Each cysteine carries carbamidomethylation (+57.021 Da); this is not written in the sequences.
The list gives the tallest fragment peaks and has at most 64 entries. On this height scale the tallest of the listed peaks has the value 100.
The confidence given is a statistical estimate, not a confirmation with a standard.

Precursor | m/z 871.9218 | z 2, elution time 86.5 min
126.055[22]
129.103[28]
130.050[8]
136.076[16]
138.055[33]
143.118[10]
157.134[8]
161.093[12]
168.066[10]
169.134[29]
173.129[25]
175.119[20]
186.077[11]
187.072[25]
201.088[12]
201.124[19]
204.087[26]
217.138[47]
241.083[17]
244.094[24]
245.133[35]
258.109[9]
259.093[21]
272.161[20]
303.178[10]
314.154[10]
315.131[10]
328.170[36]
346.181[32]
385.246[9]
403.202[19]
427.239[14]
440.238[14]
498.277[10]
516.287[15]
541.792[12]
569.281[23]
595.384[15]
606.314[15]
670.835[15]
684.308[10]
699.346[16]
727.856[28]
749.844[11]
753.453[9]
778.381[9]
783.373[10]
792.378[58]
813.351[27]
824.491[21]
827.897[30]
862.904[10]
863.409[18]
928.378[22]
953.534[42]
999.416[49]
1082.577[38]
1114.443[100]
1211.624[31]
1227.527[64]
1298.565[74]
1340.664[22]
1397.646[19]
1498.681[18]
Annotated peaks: 173.129: internal TV-CO, 175.119: y1, 187.072: internal DA, 201.124: internal TV, 217.138: a2, 245.133: b2, 272.161: internal TVA, 303.178: y2, 328.170: b3-H2O, 346.181: b3, 385.246: internal TVAI, 403.202: internal MTVA, 427.239: b4-H2O, 440.238: y3, 498.277: b5-H2O, 516.287: b5, 569.281: y4, 684.308: y5, 749.844: y13 2+, 813.351: y6, 862.904: precursor-H2O 2+, 863.409: precursor-H2O 2+ 13C, 928.378: y7, 999.416: y8, 1114.443: y9, 1227.527: y10, 1298.565: y11, 1397.646: y12, 1498.681: y13
Proposed peptide: IMTVAIDADEDEHQR, probability 99%
Mods: none; Calculated monoisotopic mass: 1741.7941 Da; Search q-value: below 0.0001; Organism: Bombyx mori; Precursor neutral mass: 1741.829 Da; Order taken from the database: I1-M2

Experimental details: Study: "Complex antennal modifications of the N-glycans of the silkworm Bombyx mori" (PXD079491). Sample origin: Bombyx mori. Experimental condition: extract: HILIC glycopeptide enrichment, trypsin in-solution digest. Proteins were subjected to digestion with trypsin. Mass spectrometer Q Exactive HF, fragmentation HCD.